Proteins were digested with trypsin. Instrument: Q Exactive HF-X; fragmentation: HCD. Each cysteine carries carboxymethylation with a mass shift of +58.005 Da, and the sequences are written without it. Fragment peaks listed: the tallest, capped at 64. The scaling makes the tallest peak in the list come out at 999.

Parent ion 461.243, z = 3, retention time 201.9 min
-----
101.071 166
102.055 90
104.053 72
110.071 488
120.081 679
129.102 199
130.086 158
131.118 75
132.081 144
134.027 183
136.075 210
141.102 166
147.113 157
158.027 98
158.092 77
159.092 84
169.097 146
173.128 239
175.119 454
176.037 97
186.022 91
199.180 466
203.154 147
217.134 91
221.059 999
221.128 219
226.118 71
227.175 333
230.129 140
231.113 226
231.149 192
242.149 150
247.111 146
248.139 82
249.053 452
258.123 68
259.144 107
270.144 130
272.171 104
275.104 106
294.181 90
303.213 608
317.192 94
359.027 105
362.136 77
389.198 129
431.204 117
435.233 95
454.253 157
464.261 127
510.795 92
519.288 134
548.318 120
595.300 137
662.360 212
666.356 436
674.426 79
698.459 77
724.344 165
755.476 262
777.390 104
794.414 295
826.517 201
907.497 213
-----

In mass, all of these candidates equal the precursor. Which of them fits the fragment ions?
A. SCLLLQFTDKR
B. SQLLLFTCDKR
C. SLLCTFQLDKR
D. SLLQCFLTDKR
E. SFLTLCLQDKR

A, which is SCLLLQFTDKR.

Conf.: almost certain
Peak annotations: 175.119 -> y1 | 303.213 -> y2 | 519.288 -> y4 | 666.356 -> y5 | 794.414 -> y6 | 907.497 -> y7 | 454.253 -> y7²⁺ | 510.795 -> y8²⁺ | 249.053 -> b2 | 362.136 -> b3 | 158.092 -> y1-NH3 | 777.390 -> y6-NH3 | 389.198 -> y6-NH3²⁺ | 595.300 -> b10-H2O²⁺ | 221.059 -> a2 | 199.180 -> int LL-CO | 227.175 -> int LL | 242.149 -> int LQ | 247.111 -> int CL-CO | 275.104 -> int CL | 101.071 -> imm Q | 120.081 -> imm F